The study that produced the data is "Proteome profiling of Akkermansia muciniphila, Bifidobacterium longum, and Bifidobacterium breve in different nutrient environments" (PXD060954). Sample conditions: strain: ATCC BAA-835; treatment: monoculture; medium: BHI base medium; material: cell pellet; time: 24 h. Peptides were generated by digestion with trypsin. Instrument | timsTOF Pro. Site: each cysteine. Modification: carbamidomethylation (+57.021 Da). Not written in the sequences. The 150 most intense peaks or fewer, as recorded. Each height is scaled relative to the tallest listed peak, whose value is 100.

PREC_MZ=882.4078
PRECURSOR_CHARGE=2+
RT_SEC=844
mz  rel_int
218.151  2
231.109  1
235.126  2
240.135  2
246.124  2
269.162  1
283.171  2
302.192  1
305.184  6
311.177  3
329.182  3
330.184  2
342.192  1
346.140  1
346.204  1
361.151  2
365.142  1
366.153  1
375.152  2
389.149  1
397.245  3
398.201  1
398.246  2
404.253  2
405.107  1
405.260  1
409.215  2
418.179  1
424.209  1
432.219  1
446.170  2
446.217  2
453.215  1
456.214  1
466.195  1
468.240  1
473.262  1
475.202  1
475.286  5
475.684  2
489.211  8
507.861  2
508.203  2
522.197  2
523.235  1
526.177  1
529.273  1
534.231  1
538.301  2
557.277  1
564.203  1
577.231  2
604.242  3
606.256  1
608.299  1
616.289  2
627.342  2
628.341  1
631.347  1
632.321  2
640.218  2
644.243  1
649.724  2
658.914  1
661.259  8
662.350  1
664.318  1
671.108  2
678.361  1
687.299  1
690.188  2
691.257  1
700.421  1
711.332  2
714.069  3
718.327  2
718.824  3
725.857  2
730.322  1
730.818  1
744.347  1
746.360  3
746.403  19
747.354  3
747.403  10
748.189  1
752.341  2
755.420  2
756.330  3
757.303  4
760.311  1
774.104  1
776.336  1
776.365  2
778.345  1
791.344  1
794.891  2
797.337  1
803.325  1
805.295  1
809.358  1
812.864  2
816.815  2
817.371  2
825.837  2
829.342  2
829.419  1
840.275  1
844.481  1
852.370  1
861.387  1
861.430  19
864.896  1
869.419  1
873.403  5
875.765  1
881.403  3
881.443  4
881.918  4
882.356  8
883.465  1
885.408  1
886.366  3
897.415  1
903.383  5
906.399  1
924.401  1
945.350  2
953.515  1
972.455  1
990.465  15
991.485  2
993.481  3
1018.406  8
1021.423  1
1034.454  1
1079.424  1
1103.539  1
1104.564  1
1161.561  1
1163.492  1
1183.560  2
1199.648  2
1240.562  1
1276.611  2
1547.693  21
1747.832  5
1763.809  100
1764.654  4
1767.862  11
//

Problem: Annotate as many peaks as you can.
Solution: 218.15: y(2) +AK | 305.18: y(3) +S | 404.25: y(4) +V | 475.29: y(5) +A | 746.40: y(8) +PSS | 861.43: y(9) +D | 990.47: y(10) +E | 1103.54: y(11) +I | 718.33: y(14)++ +CN(+0.98)G | 329.18: b(3) +NTL | 489.21: b(4) +C | 604.24: b(5) +N(+0.98) | 661.26: b(6) +G | 903.38: b(8) +IE | 1018.41: b(9) +D | 631.35: y(7)-H2O | 632.32: y(7)-NH3 | 972.46: y(10)-H2O | 311.18: b(3)-H2O | 644.24: b(6)-NH3 | 756.33: b(7)-H2O | 757.30: b(7)-NH3 | 886.37: b(8)-NH3 | 873.40: parent-H2O++ | 1763.81: parent | 389.15: internal LCN(+0.98) | 446.17: internal LCN(+0.98)G | 330.18: b(3) M+1 | 718.82: y(14)++ M+1 | 747.40: y(8) M+1

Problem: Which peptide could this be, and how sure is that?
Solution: NTLCN(+0.98)GIEDPSSAVSAK (confidence 0.90)

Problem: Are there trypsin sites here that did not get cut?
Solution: None present.

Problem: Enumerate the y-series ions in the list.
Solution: y2, y3, y4, y5, y8, y9, y10, y11 and y14.

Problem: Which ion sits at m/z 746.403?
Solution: Ion y(8) is the peak at m/z 746.403: the last 8 residues (PSSAVSAK), charge 1+.

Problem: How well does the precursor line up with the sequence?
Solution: Referenced to the computed m/z of 882.4094, the error is -1.9 ppm.